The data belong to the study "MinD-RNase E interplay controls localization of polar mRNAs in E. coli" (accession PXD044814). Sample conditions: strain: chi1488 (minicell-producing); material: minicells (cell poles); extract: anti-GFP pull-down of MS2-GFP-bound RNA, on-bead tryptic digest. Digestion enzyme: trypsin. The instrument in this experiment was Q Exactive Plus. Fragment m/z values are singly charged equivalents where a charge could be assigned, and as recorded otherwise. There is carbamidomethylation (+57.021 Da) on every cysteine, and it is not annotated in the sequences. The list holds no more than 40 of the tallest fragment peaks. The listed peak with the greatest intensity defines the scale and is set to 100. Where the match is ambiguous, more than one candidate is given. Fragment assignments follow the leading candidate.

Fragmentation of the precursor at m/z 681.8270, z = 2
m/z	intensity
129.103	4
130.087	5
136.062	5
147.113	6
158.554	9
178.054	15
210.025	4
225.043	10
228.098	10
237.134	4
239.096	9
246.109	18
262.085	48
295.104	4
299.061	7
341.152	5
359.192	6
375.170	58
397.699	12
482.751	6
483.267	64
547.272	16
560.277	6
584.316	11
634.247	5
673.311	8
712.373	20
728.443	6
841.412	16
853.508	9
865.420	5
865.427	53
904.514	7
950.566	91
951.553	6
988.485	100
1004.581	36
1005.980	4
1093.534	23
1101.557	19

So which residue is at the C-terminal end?
R, that is, arginine.

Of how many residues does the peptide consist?
11 residues in total.

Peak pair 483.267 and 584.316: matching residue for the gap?
Gap of 101.049 observed, consistent with residue mass 101.048 for threonine (T).

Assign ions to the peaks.
483.267 is y4 | 584.316 is y5 | 712.373 is y6 | 841.412 is y7 | 988.485 is y8 | 1101.557 is y9 | 262.085 is b2 | 375.170 is b3 | 634.247 is b5-NH3 | 673.311 is precursor-NH3++

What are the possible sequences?
1. M[Oxidation]NIFEQTPPNR	99%

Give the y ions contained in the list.
y4, y5, y6, y7, y8 and y9.

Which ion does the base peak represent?
The ion observed at m/z 988.485 is y8. It represents the last 8 residues (FEQTPPNR), charge 1+.